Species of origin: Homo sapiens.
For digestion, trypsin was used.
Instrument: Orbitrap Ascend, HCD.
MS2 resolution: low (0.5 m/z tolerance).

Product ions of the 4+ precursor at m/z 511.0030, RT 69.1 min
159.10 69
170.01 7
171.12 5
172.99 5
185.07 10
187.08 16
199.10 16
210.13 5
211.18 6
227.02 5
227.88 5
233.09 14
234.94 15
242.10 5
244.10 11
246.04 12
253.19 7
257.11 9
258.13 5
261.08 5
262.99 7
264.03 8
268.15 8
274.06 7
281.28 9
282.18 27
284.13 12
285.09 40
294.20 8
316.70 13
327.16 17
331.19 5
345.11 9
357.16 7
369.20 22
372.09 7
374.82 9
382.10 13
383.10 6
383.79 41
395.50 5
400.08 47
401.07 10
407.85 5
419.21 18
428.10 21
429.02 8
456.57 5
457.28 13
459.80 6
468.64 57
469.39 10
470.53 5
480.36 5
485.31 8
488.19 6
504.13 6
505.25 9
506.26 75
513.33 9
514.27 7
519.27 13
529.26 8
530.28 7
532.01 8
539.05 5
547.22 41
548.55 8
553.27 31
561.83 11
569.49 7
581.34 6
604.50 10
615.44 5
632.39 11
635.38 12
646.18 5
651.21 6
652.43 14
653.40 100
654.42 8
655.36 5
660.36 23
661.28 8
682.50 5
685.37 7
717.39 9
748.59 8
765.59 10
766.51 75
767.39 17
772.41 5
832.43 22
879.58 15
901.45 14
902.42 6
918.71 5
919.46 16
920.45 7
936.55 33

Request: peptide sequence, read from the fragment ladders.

For the precursor at m/z 511.0030 in charge state 4+, the neutral mass is 2039.983 Da.

y ions read from the C-terminal end; the starting point is water plus a proton (19.018):
y 185.07: +166.05 = a gap, not read here
y 282.18: +97.11 = P
y 419.21: +137.03 = H
y 506.26: +87.05 = S
y 653.40: +147.14 = F
y 766.51: +113.11 = L/I
y 879.58: +113.07 = L/I
y 936.55: +56.97 = G
What remains between the final y ion and the whole peptide (MH+)? 1104.44 = a gap, not read here

From a start of one proton (1.007), the b ions read from the N-terminal end:
b2 285.09: +284.08 = perhaps F + H, or H + M(+15.99), or K/Q + R (order unknown)
b3 400.08: +114.99 = D
b4 547.22: +147.14 = F
b5 660.36: +113.14 = L/I
b6 717.39: +57.03 = G
b7 832.43: +115.04 = D
b8 919.46: +87.03 = S

Across the two ladders, b 919.46 to the complement of y 936.55: 185.99 = W

These steps get as far as (284.08 Da)DFLGDSWGLLFSHP(166.05 Da), leaving the gaps open. I and L are not distinguished.

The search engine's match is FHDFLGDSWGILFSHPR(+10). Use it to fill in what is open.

284.08 Da is FH, whose residues add up to 284.127.
166.05 Da is R(+10), whose residues add up to 166.109.
The whole peptide comes to 2039.988 Da, against 2039.983 measured.

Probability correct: 0.99
Matched peaks: 159.10 imm. W; 185.07 y1+; 257.11 a2+; 282.18 y2+; 285.09 b2+; 327.16 y5++; 383.79 y6++; 400.08 b3+; 401.07 b3+ 13C; 419.21 y3+; 468.64 y8++; 506.26 y4+; 519.27 a4+; 529.26 b4-H2O+; 547.22 b4+; 553.27 b9++; 561.83 y9++; 635.38 y5-H2O+; 653.40 y5+; 654.42 y5+ 13C; 660.36 b5+; 661.28 b5+ 13C; 717.39 b6+; 766.51 y6+; 767.39 y6+ 13C; 832.43 b7+; 879.58 y7+; 919.46 b8+; 920.45 b8+ 13C; 936.55 y8+